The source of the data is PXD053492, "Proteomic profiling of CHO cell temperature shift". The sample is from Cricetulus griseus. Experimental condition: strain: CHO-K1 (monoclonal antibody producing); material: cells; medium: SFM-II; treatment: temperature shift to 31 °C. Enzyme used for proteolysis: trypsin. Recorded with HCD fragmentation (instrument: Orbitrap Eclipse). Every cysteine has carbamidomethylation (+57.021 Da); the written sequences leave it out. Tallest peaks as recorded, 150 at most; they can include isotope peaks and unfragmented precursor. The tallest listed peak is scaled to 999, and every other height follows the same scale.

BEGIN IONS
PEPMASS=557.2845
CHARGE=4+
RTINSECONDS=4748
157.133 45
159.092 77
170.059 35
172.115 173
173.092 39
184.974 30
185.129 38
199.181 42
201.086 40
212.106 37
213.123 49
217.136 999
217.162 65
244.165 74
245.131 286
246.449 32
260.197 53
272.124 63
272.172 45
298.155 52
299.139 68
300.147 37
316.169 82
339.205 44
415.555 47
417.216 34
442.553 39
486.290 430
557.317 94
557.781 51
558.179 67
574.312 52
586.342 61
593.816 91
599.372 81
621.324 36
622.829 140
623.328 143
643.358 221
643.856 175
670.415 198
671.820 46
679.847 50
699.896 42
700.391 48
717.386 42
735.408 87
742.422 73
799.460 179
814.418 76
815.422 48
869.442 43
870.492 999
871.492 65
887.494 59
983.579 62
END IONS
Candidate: WKPPMIDNPNYQGVWKPR - fairly high, 90%
Modifications: none
Elemental formula: C104H152N28O25S
Calculated mass: 2225.1204 Da
Mass error: -5.2 ppm
Intensity explained: 30%
Cleavages seen: 7 of 17
Neutral mass: 2225.109 Da
Residues the ladder does not order: W1-D7, N10-Y11, G13-V14, W15-K16, P17-R18
Labelled peaks:
mz,ion
272.172,y2+ +PR
586.342,y4+ +WK
742.422,y6+ +GV
870.492,y7+ +Q
574.312,y9++ +NY
622.829,y10++ +P
415.555,y10+++
679.847,y11++ +N
298.155,b2-NH3+
735.408,b6-H2O+
159.092,imm W
623.328,y10++ iso1
871.492,y7+ iso1
Likely interfering peptide: MIAEAIPELK (2+), giving b2+ 245.131, y2+ 260.197, b3+ 316.169, y4+ 486.290, y5+ 599.372, y6+ 670.415, y9+ 983.579